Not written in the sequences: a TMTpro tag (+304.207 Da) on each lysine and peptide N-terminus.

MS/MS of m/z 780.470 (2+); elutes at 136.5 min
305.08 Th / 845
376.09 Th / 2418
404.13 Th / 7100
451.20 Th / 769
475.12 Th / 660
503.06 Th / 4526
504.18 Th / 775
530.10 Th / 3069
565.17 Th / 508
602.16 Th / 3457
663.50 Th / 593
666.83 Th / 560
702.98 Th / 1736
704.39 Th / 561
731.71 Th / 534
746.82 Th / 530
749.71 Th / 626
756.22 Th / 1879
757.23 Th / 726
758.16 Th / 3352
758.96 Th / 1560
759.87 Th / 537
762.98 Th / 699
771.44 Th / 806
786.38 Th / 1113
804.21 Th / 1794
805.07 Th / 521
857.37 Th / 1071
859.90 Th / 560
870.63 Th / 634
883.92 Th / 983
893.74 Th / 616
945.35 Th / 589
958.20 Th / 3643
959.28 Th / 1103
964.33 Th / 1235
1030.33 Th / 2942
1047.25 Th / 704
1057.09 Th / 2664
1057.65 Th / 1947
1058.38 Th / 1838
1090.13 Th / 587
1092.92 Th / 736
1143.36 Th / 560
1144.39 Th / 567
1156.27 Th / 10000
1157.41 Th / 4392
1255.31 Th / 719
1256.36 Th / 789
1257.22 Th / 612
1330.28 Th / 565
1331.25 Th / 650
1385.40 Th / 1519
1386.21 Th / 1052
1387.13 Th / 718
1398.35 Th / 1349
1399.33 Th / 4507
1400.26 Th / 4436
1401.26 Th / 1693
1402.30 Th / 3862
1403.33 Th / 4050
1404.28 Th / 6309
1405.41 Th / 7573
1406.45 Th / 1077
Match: VVVTTPELLER
Estimated confidence: near certain, 99%
Other possibilities: none close
Modifications: only the fixed ones; Monoisotopic mass: 1558.9255 Da; Explained intensity: 48%; Cleavages seen: 9 of 10; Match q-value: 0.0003; Observed mass: 1558.925 Da
Assigned peaks: a1 (376.09), b1 (404.13), a2 (475.12), b2 (503.06), b2 isotope (504.18), y4 (530.10), b3 (602.16), b4 (702.98), y6 (756.22), y6 isotope (757.23), precursor-H2O²⁺ (771.44), b5-H2O (786.38), b5 (804.21), b5 isotope (805.07), y7 (857.37), y8 (958.20), y8 isotope (959.28), b7 (1030.33), b8 (1143.36), y10 (1156.27), y10 isotope (1157.41), b9 (1256.36), b9 isotope (1257.22), b10 (1385.40), b10 isotope (1386.21)

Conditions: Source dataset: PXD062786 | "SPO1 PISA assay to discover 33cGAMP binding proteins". The biological material was derived from Bacillus phage SPO1. The study asks which proteins in Bacillus phage SPO1-infected cell lysate bind the bacterial immune signal 3′3′-cGAMP, as part of discovering the anti-CBASS protein Acb4. Lysates were incubated with buffer, 3′3′-cGAMP or 3′3′-cGG, heated across a temperature gradient, and the soluble proteins were compared by TMT-multiplexed proteome integral solubility alteration (PISA) proteomics. Recorded for this sample: material: phage-infected cell lysate; extract: soluble protein after heat treatment (PISA); multiplexed conditions: buffer control, 3′3′-cGAMP 200 µM, 3′3′-cGG 200 µM; heat gradient 48–58 °C. enzyme=trypsin. For these measurements the instrument was Orbitrap Eclipse and fragmentation was done by CID. Expect fragment mass errors of up to 0.5 m/z.